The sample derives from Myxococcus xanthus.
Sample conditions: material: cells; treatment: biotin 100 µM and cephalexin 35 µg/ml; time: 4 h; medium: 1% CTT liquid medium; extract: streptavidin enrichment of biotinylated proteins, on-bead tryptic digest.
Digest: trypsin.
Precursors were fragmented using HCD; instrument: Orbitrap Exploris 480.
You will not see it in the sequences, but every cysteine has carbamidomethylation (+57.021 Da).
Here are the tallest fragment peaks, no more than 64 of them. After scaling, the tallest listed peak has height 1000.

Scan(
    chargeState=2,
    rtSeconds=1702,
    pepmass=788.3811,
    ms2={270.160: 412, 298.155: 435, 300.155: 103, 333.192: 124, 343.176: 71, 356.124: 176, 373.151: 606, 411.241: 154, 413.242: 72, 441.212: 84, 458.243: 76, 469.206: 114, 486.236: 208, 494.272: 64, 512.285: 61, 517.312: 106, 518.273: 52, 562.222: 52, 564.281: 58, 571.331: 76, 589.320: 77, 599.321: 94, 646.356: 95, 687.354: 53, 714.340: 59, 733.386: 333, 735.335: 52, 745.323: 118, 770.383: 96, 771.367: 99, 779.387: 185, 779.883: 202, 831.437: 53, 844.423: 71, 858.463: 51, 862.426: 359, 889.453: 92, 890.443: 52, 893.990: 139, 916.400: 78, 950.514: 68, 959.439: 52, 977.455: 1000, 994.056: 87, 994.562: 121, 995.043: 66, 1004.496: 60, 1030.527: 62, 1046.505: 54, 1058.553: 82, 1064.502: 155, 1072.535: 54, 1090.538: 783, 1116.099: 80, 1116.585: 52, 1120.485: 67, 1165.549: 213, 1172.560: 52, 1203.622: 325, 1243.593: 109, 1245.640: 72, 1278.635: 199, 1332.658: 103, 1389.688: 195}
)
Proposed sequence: WGELLDESESALAR
Posterior probability: 0.90
Other possibilities: none
Monoisotopic mass: 1574.7577 Da
Mass error: -6.3 ppm
Explained intensity: 53%
Bonds covered: 9 of 13
Source protein: ImpA N-terminal domain-containing protein (MXAN_4806, Q1D306)
Protein's organism: Myxococcus xanthus
Measured neutral mass: 1574.748 Da
Stretches of unproven order: S10-R14
Peak identities:
int. GEL 300.155
b3 373.151
int. GELL 413.242
a4 458.243
b4 486.236
y5 517.312
b5 599.321
y6 646.356
b6 714.340
y7 733.386
precursor-H2O++ 779.387
precursor-NH3++ 779.883
y8-H2O 844.423
y8 862.426
y9-H2O 959.439
y9 977.455
y10-H2O 1072.535
y10 1090.538
y11 1203.622
y12 1332.658
y13 1389.688